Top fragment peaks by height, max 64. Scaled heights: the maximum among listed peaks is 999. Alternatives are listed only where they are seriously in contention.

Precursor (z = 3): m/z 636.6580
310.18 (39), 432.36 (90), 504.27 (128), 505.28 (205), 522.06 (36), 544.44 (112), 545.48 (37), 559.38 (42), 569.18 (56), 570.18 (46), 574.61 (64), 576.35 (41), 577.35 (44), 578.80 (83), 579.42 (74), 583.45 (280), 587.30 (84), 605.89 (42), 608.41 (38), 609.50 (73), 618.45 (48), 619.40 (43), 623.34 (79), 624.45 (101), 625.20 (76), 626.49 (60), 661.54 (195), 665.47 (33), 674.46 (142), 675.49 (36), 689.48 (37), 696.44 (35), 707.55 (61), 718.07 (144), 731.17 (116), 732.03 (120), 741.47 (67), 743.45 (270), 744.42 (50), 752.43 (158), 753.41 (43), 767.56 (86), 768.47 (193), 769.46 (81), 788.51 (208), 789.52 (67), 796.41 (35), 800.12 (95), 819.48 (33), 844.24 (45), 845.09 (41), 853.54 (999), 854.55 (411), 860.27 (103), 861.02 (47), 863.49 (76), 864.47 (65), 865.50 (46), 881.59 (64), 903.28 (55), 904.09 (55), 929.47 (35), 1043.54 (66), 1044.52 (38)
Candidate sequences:
1. STGEVLGVGENLEEALYK, near certain
Elemental formula: C83H134N20O31; Calculated mass: 1906.9524 Da; Precursor mass error: -0.1 ppm; Share of listed intensity explained: 28%; Cleavages seen: 10 of 17; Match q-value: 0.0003; Observed mass: 1906.952 Da
Fragment annotation: 310.18 is y2 | 623.34 is y5 | 752.43 is y6 | 583.45 is y10^2 | 661.54 is y12^2 | 718.07 is y13^2 | 767.56 is y14^2 | 860.27 is y16^2 | 587.30 is b6 | 929.47 is b10 | 1043.54 is b11 | 578.80 is b12^2 | 800.12 is b16^2 | 743.45 is b8 or b15^2 | 753.41 is y6 13C | 1044.52 is b11 13C

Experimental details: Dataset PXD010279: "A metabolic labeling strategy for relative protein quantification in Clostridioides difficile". Organism of origin: Clostridioides difficile 630. The sample: strain: 630Δerm; material: cells; extract: cytosolic protein fraction; medium: brain heart infusion (BHI) complex medium; time: late exponential phase; internal standard: 15N-labelled cells grown on 15N-CDCM. Digestion enzyme: trypsin. Peptides were fragmented with CID and the spectra were recorded on LTQ Orbitrap Velos. Fragment m/z values are accurate only to about 0.5.